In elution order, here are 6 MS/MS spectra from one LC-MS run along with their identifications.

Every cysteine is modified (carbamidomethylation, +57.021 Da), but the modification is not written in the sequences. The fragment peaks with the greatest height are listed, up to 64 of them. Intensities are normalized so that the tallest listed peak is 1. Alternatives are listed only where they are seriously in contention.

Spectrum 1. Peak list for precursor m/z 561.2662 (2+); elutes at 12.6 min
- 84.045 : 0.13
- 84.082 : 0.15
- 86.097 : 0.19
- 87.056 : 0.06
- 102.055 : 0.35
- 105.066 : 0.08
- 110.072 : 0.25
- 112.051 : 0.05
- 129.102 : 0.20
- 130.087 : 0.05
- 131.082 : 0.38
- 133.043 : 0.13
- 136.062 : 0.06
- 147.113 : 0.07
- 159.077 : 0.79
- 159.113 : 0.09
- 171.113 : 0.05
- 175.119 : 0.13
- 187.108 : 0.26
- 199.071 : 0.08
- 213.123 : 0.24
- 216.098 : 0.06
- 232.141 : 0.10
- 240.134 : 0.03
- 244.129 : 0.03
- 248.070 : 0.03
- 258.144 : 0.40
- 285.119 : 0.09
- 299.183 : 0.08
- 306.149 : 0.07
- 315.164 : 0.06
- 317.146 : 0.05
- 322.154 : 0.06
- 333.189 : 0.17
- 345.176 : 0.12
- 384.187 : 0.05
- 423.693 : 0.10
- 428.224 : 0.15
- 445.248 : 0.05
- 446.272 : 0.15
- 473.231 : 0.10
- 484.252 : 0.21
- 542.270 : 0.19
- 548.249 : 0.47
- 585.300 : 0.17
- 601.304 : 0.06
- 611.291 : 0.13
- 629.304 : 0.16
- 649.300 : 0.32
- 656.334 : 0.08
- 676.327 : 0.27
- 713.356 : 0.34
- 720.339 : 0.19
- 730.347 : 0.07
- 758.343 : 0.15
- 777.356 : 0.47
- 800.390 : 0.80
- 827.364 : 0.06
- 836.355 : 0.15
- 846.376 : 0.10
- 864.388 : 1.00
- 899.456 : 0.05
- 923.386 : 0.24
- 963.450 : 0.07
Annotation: 175.119 is y1; 322.154 is y2; 548.249 is y4; 649.300 is y5; 720.339 is y6; 777.356 is y7; 864.388 is y8; 963.450 is y9; 159.077 is b2; 258.144 is b3; 345.176 is b4; 473.231 is b6; 484.252 is y4-CH4SO; 585.300 is y5-CH4SO; 656.334 is y6-CH4SO; 713.356 is y7-CH4SO; 800.390 is y8-CH4SO; 846.376 is y8-H2O; 423.693 is y8-H2O^2; 899.456 is y9-CH4SO; 240.134 is b3-H2O; 384.187 is b5-H2O; 131.082 is a2; 445.248 is a6; 159.113 is int(VS-CO); 171.113 is int(AV); 187.108 is int(VS); 216.098 is int(SGA); 244.129 is int(VSG); 315.164 is int(AVSG); 317.146 is int(SGAT); 84.045 is E-H2O immonium; 102.055 is E immonium
Sequence: SAVSGATPEM(+15.99)R - 0.99
Calculated mass: 1120.5183 Da; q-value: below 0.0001; Source protein: Methionine--tRNA ligase (metG, Q7N6J6)

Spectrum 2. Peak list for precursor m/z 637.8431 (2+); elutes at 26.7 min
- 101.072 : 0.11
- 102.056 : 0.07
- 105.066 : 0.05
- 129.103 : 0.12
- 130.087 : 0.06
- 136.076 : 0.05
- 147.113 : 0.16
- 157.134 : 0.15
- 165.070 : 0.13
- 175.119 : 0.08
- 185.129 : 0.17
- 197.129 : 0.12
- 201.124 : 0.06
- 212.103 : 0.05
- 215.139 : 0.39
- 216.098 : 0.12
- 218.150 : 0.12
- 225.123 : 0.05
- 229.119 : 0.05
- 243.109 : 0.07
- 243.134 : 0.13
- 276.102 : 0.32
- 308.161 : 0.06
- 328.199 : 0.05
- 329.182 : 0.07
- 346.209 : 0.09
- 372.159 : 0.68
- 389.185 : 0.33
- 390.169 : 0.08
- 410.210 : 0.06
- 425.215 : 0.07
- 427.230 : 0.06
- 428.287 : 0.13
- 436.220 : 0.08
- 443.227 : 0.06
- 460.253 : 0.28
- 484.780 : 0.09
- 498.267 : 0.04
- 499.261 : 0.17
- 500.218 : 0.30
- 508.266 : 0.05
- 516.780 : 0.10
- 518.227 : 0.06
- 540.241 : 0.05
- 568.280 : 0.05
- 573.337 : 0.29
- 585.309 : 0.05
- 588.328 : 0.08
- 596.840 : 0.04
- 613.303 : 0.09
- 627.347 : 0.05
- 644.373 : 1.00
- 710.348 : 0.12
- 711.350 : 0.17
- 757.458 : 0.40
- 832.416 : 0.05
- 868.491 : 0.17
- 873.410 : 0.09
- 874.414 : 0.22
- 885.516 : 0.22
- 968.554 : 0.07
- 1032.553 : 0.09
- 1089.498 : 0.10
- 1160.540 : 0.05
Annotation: 147.113 is y1; 218.150 is y2; 346.209 is y3; 460.253 is y4; 573.337 is y5; 644.373 is y6; 757.458 is y7; 885.516 is y8; 1032.553 is y9; 516.780 is y9^2; 243.134 is b2; 390.169 is b3; 518.227 is b4; 129.103 is y1-H2O; 130.087 is y1-NH3; 201.124 is y2-NH3; 328.199 is y3-H2O; 329.182 is y3-NH3; 443.227 is y4-NH3; 627.347 is y6-NH3; 868.491 is y8-NH3; 968.554 is y9-CH4SO; 484.780 is y9-CH4SO^2; 508.266 is y9-NH3^2; 225.123 is b2-H2O; 372.159 is b3-H2O; 500.218 is b4-H2O; 613.303 is b5-H2O; 102.056 is a1; 215.139 is a2; 157.134 is int(IA-CO); 185.129 is int(IA); 243.109 is int(NQ); 276.102 is int(M(+15.99)Q); 389.185 is int(IM(+15.99)Q); 427.230 is int(ALNQ); 101.072 is Q immonium
Sequence: EIM(+15.99)QIALNQAK - 0.99
Calculated mass: 1273.6700 Da; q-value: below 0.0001; Source protein: Polyribonucleotide nucleotidyltransferase (pnp, Q7MYZ0)

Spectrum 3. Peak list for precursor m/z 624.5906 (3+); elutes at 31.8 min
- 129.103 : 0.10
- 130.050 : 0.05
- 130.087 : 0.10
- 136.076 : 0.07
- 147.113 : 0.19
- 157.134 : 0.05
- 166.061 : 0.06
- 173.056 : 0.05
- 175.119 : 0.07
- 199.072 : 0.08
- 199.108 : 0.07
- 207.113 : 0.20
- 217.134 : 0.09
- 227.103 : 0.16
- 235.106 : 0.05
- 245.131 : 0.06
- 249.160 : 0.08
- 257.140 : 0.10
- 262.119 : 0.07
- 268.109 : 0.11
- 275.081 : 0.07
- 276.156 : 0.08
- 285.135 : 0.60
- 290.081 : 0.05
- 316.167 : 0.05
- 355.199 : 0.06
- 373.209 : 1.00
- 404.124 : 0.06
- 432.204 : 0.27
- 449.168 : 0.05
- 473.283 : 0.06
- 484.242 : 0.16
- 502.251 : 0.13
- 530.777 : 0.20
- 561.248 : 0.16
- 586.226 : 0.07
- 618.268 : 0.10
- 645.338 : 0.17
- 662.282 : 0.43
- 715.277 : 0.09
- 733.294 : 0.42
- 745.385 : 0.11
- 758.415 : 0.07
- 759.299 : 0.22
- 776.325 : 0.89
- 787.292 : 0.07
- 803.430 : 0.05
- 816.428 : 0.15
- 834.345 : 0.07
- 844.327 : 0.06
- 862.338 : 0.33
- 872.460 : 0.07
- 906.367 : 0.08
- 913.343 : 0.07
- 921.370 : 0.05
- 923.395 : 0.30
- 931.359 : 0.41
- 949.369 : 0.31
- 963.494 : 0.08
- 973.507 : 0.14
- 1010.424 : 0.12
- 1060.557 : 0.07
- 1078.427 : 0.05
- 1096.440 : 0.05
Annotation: 147.113 is y1; 276.156 is y2; 373.209 is y3; 502.251 is y4; 662.282 is y5; 776.325 is y6; 923.395 is y7; 1010.424 is y8; 285.135 is b2; 432.204 is b3; 561.248 is b4; 618.268 is b5; 733.294 is b6; 862.338 is b7; 949.369 is b8; 1096.440 is b9; 129.103 is y1-H2O; 130.087 is y1-NH3; 355.199 is y3-H2O; 484.242 is y4-H2O; 759.299 is y6-NH3; 906.367 is y7-NH3; 844.327 is b7-H2O; 931.359 is b8-H2O; 1078.427 is b9-H2O; 257.140 is a2; 834.345 is a7; 921.370 is a8; 173.056 is int(GD); 199.108 is int(EP-CO); 207.113 is int(SF-CO); 227.103 is int(EP); 235.106 is int(SF); 262.119 is int(FN); 275.081 is int(NC); 290.081 is int(CE); 404.124 is int(NCE); 449.168 is int(FEGD)
Sequence: FHFEGDESFNCEPEK - 0.99
Calculated mass: 1870.7468 Da; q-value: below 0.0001; Source protein: Immunity protein (GPY51_16165, A0A6L9JND4)
Likely also present: LYTNLGDAAVGR (2+, m/z 625.33): 175.119 is y1; 473.283 is y5; 645.338 is y7; 758.415 is y8; 872.460 is y9; 973.507 is y10

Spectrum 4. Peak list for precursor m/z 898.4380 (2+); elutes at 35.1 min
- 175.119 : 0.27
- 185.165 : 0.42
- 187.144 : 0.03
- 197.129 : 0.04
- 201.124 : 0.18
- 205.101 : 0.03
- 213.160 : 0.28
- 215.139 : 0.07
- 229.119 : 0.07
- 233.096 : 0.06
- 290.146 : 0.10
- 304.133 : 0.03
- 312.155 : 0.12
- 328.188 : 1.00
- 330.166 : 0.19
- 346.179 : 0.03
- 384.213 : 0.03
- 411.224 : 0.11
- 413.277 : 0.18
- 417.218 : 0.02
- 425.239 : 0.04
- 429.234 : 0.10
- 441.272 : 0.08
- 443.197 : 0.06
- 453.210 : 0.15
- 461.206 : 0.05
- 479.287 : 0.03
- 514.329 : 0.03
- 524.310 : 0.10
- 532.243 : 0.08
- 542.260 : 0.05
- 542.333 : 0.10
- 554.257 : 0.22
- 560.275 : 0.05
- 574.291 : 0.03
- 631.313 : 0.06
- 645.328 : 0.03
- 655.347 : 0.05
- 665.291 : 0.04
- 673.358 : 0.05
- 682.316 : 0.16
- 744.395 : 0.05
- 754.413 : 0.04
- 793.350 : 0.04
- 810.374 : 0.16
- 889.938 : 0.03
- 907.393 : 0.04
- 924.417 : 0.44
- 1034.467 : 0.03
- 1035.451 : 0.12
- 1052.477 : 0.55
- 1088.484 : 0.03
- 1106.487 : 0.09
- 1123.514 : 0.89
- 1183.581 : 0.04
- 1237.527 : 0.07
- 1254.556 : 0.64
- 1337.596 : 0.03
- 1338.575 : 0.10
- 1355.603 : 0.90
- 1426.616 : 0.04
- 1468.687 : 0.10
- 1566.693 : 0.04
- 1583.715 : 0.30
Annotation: 175.119 is y1; 290.146 is y2; 453.210 is y3; 554.257 is y4; 682.316 is y5; 810.374 is y6; 924.417 is y7; 1052.477 is y8; 1123.514 is y9; 1254.556 is y10; 1355.603 is y11; 1468.687 is y12; 1583.715 is y13; 213.160 is b2; 328.188 is b3; 441.272 is b4; 673.358 is b6; 744.395 is b7; 665.291 is y5-NH3; 793.350 is y6-NH3; 907.393 is y7-NH3; 1034.467 is y8-H2O; 1035.451 is y8-NH3; 1106.487 is y9-NH3; 1237.527 is y10-NH3; 1337.596 is y11-H2O; 1338.575 is y11-NH3; 1566.693 is y13-NH3; 524.310 is b5-H2O; 655.347 is b6-H2O; 185.165 is a2; 413.277 is a4; 187.144 is int(IT-CO); 197.129 is int(IT-H2O); 201.124 is int(DI-CO); 205.101 is int(TM-CO); 215.139 is int(IT); 229.119 is int(DI); 233.096 is int(TM); 304.133 is int(TMA); 312.155 is int(DIT-H2O); 330.166 is int(DIT); 346.179 is int(ITM); 417.218 is int(ITMA); 429.234 is int(VDIT); 461.206 is int(DITM)
Sequence: LVDITMAQNQQTYDR - 0.99
Calculated mass: 1794.8570 Da; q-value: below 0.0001; Source protein: Arginine--tRNA ligase (argS, Q7N565)

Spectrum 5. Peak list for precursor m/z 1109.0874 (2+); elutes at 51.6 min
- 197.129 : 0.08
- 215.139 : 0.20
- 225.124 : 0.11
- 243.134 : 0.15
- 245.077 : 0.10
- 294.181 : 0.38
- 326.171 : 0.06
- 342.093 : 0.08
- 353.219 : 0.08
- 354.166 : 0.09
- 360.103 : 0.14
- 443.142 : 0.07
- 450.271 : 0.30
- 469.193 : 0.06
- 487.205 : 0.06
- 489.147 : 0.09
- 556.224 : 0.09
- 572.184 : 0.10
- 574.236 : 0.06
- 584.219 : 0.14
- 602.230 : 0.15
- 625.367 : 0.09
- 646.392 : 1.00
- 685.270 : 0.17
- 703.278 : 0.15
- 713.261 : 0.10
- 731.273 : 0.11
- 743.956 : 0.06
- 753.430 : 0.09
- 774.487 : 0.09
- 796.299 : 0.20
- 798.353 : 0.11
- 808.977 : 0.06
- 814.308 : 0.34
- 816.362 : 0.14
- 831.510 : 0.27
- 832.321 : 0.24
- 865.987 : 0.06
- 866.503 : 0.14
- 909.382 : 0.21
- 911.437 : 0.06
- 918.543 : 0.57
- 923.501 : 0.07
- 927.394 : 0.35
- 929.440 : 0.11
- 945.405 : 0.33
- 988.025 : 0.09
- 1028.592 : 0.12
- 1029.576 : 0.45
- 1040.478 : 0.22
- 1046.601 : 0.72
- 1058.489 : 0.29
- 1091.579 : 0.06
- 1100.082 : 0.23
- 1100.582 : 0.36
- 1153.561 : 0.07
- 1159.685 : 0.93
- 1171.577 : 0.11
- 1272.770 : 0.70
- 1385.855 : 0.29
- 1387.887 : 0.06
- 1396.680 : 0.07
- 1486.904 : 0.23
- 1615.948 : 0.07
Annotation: 294.181 is y2; 450.271 is y4; 646.392 is y6; 774.487 is y7; 831.510 is y8; 918.543 is y9; 1046.601 is y10; 1159.685 is y11; 1272.770 is y12; 1385.855 is y13; 1486.904 is y14; 743.956 is y14^2; 1615.948 is y15; 865.987 is y16^2; 923.501 is y17^2; 988.025 is y18^2; 243.134 is b2; 487.205 is b4; 602.230 is b5; 731.273 is b6; 832.321 is b7; 945.405 is b8; 1058.489 is b9; 1171.577 is b10; 1028.592 is y10-H2O; 1029.576 is y10-NH3; 225.124 is b2-H2O; 354.166 is b3-H2O; 469.193 is b4-H2O; 584.219 is b5-H2O; 713.261 is b6-H2O; 814.308 is b7-H2O; 927.394 is b8-H2O; 1040.478 is b9-H2O; 1153.561 is b10-H2O; 215.139 is a2; 574.236 is a5; 703.278 is a6; 1100.082 is p-H2O^2; 1100.582 is p-NH3^2; 197.129 is int(PV); 245.077 is int(ED); 342.093 is int(EDD-H2O); 353.219 is int(PVGV); 360.103 is int(EDD); 489.147 is int(EDDE)
Sequence: ELEDDETLLIQSGKPVGVFK - 0.99
Calculated mass: 2216.1576 Da; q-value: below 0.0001; Source protein: Urocanate hydratase (hutU, Q7N295)

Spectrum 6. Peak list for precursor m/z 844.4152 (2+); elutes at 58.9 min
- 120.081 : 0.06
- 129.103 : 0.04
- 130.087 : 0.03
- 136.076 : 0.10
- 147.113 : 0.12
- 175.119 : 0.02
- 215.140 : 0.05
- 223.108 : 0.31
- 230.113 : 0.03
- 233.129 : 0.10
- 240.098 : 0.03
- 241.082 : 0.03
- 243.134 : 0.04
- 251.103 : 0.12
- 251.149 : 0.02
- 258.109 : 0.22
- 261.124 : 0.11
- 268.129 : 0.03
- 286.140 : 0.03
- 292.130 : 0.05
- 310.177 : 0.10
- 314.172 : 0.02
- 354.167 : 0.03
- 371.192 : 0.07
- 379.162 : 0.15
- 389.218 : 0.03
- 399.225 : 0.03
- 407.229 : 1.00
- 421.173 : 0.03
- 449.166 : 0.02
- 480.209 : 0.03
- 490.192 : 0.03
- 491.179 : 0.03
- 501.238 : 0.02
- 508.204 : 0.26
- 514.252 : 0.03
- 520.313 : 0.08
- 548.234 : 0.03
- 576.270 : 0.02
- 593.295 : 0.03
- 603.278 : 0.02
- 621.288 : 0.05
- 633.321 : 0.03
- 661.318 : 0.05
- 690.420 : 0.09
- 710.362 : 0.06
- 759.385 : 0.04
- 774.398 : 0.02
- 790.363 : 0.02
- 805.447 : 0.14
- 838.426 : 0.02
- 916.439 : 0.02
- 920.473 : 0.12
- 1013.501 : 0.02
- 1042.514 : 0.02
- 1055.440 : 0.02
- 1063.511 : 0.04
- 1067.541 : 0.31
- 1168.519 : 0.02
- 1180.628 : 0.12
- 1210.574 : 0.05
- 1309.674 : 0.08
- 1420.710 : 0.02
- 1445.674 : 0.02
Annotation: 147.113 is y1; 310.177 is y2; 407.229 is y3; 520.313 is y4; 690.420 is y6; 805.447 is y7; 920.473 is y8; 1067.541 is y9; 1180.628 is y10; 1309.674 is y11; 251.103 is b2; 379.162 is b3; 508.204 is b4; 621.288 is b5; 1055.440 is b9; 1168.519 is b10; 129.103 is y1-H2O; 130.087 is y1-NH3; 389.218 is y3-H2O; 1420.710 is y12-NH3; 710.362 is y12-H2O^2; 490.192 is b4-H2O; 491.179 is b4-NH3; 603.278 is b5-H2O; 223.108 is a2; 480.209 is a4; 593.295 is a5; 215.140 is int(EI-CO); 230.113 is int(QE-CO); 233.129 is int(PY-CO); 240.098 is int(QE-H2O); 243.134 is int(EI); 258.109 is int(QE); 261.124 is int(PY); 286.140 is int(DGL); 292.130 is int(YQ); 371.192 is int(QEI); 399.225 is int(DGLI); 421.173 is int(YQE); 120.081 is F immonium; 136.076 is Y immonium
Sequence: SYQEIFDDGLIPYK - 0.99
Calculated mass: 1686.8141 Da; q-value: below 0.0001; Source protein: Pyocin immunity protein (GPY51_13225, A0A6L9JNY3)

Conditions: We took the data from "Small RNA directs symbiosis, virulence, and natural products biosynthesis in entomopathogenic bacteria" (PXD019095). Sample organism: Photorhabdus laumondii. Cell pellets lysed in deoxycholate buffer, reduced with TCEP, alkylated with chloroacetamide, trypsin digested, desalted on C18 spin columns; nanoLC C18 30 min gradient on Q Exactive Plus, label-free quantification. The peptides result from digestion with trypsin.